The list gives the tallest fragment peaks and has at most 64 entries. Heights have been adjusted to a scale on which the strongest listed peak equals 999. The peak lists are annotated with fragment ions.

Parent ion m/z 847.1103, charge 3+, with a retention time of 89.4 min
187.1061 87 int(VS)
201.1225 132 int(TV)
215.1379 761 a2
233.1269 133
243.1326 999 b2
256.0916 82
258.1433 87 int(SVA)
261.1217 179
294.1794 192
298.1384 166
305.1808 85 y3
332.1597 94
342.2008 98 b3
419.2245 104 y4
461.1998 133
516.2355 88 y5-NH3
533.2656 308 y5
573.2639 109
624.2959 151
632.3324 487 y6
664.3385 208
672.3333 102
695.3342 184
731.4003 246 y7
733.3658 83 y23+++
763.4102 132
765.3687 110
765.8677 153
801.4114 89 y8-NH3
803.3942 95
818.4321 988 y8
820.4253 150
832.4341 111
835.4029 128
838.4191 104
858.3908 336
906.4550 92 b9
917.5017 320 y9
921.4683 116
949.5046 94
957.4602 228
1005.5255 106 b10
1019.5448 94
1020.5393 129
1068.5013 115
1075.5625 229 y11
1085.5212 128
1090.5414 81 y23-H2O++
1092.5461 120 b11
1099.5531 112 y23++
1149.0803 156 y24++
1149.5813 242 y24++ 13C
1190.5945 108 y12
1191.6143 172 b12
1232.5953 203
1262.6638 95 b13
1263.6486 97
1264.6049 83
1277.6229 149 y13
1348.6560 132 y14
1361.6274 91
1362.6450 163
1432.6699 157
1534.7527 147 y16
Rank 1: LEVGSSPVHVSVASDGTVSVVNNASK
Est. probability: 90%
Theoretical neutral mass: 2538.2926 Da; Mass error: +6.5 ppm; Cleavages seen: 16 of 25; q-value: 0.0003

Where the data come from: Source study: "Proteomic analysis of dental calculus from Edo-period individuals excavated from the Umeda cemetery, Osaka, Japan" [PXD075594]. Sample conditions: organism: Homo sapiens; material: dental calculus (archaeological). Digestion of the proteins employed trypsin. Data were collected with HCD fragmentation on Q Exactive Plus.